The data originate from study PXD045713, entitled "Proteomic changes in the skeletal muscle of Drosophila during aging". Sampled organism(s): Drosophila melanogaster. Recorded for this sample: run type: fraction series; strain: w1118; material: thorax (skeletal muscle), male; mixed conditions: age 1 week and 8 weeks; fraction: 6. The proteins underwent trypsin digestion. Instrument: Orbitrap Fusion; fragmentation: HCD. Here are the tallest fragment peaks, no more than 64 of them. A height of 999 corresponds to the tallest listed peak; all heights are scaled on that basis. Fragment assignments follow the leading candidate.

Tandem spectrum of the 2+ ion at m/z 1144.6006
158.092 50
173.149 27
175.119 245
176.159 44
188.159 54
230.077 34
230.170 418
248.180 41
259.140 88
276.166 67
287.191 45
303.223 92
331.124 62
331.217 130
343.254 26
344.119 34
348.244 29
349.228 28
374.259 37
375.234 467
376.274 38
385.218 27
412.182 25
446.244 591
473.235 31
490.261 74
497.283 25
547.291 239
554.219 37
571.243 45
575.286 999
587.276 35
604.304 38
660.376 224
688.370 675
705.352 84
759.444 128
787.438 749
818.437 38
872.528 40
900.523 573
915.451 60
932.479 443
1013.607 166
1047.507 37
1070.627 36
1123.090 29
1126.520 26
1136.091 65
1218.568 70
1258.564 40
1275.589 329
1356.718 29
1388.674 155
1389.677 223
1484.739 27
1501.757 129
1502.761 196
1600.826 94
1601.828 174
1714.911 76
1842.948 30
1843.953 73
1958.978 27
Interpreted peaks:
mz,ion
175.119,y1 +R
276.166,y2 +T
375.234,y3 +V
490.261,y4 +D
604.304,y5 +N
705.352,y6 +T
818.437,y7 +I
932.479,y8 +N
1047.507,y9 +D
1218.568,y11 +GN
1275.589,y12 +G
1388.674,y13 +I
1501.757,y14 +L
1600.826,y15 +V
1842.948,y17 +EI
331.217,b1 +(tmt)-T
446.244,b2 +D
575.286,b3 +E
688.370,b4 +I
787.438,b5 +V
900.523,b6 +L
1013.607,b7 +I
1070.627,b8 +G
1356.718,b11 +GND
158.092,y1-NH3
259.140,y2-NH3
473.235,y4-NH3
587.276,y5-NH3
915.451,y8-NH3
1258.564,y12-NH3
1484.739,y14-NH3
303.223,a1
547.291,a3
660.376,a4
759.444,a5
872.528,a6
1136.091,prec-NH3++
230.077,internal ND
331.124,internal TND
344.119,internal NDN
230.170,tag ion
1389.677,y13 isotope
1502.761,y14 isotope
1601.828,y15 isotope
Peptide call: (tmt)-TDEIVLIGGNDNITNDVTR
Confidence: 0.99
Molecular formula: C93[13C]4H163N26[15N]O36 | Calculated mass: 2287.1859 Da | Precursor error: +0.3 ppm | Intensity explained: 92% | Neutral mass: 2287.187 Da | Residues whose order the peaks leave open: G9-N10